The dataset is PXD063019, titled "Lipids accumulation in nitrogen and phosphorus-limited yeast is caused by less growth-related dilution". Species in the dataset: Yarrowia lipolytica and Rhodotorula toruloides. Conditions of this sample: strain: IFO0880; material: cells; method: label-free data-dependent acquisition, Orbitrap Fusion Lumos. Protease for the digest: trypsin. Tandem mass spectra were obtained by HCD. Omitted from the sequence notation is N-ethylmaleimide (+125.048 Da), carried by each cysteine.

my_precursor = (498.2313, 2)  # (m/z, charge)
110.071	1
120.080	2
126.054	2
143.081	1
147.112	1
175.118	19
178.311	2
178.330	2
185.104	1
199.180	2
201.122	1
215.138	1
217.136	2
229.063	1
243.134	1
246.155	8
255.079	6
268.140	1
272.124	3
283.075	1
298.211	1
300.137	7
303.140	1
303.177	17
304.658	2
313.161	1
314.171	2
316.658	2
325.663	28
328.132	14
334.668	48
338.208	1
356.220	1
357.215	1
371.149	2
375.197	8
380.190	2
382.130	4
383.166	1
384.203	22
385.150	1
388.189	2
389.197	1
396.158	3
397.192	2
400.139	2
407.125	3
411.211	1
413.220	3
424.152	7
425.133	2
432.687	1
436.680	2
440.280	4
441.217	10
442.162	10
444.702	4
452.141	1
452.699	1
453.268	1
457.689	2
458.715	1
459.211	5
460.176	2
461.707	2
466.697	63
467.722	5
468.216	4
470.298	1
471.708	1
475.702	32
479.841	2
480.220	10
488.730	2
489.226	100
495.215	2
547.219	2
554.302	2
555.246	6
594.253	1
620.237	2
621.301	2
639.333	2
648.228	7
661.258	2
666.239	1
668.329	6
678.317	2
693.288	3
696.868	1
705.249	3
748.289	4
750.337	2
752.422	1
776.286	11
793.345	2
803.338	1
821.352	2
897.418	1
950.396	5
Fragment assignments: 175.118 is y(1)+ +R | 246.155 is y(2)+ +A | 303.177 is y(3)+ +G | 442.162 is y(4)+ +D(al) | 555.246 is y(5)+ +L | 668.329 is y(6)+ +L | 334.668 is y(6)++ | 384.203 is y(7)++ +V | 328.132 is b(2)+ +CV | 441.217 is b(3)+ +L | 554.302 is b(4)+ +L | 693.288 is b(5)+ +D(al) | 424.152 is y(4)-H2O+ | 425.133 is y(4)-NH3+ | 325.663 is y(6)-H2O++ | 375.197 is y(7)-H2O++ | 803.338 is b(7)-H2O+ | 300.137 is a(2)+ | 413.220 is a(3)+ | 489.226 is prec-H2O++
Assignment: CVLLDGAR with an aluminium ion in place of three protons (+23.958 Da) (unlocalised)
Assignment confidence: 0.90
Other contenders: none close
Source protein: mannose-1-phosphate guanylyltransferase (FGENESH: predicted gene_6.417, A0A061AYE4)
Neutral mass: 994.448 Da